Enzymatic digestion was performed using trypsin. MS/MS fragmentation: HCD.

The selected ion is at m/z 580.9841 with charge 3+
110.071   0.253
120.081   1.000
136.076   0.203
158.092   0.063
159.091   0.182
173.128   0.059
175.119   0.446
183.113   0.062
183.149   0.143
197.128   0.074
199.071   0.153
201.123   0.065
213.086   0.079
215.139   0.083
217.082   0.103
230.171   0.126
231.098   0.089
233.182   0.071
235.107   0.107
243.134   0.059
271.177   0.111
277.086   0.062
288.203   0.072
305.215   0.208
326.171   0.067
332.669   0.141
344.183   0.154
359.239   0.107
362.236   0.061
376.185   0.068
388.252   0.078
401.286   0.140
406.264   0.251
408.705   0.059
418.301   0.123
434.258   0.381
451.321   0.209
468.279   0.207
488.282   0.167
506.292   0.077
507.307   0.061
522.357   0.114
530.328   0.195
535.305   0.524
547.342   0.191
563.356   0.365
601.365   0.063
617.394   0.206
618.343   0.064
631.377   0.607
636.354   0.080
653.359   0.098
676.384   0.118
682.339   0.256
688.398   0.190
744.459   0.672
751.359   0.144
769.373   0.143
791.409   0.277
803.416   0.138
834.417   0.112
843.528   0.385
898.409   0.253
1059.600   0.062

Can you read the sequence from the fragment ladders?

The precursor, m/z 580.9841 with charge state 3+, has neutral mass 1739.930 Da.

y series read C-terminus first; origin at water plus a proton (19.018):
y1 175.119: +156.101 = R
y2 288.203: +113.084 = L/I
y3 401.286: +113.083 = L/I
y4 530.328: +129.042 = E
y5 631.377: +101.049 = T
y6 744.459: +113.082 = L/I
y7 843.528: +99.069 = V
y9 1059.600: +216.072 = perhaps D + T, or E + S (order unknown)
MH+ exceeds the last y ion by 681.34, corresponding to a gap of unknown composition

b ladder as read from the N-terminus, with a proton (1.007) as the base:
b1 406.264: +405.257 = T with the terminal +304.21
b2 535.305: +129.041 = E
b3 682.339: +147.034 = M(+15.99)
b4 769.373: +87.034 = S
b5 898.409: +129.036 = E

The sequence assigned to this spectrum is (tmtpro)-TEM(ox)SEVLTEILR, and its computed mass is 1739.930 Da. The ladders do not distinguish L from I.

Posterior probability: 0.99
Peaks accounted for: 175.119 [y1 +R], 288.203 [y2 +L], 401.286 [y3 +I], 530.328 [y4 +E], 631.377 [y5 +T], 744.459 [y6 +L], 843.528 [y7 +V], 1059.600 [y9 +SE], 406.264 [b1 +(tmtpro)-T], 535.305 [b2 +E], 682.339 [b3 +M(ox)], 769.373 [b4 +S], 898.409 [b5 +E], 158.092 [y1-NH3], 271.177 [y2-NH3], 618.343 [b3-CH4SO], 751.359 [b4-H2O], 834.417 [b5-CH4SO], 507.307 [a2], 326.171 [internal-LTE-H2O], 344.183 [internal-LTE], 305.215 [whole tag]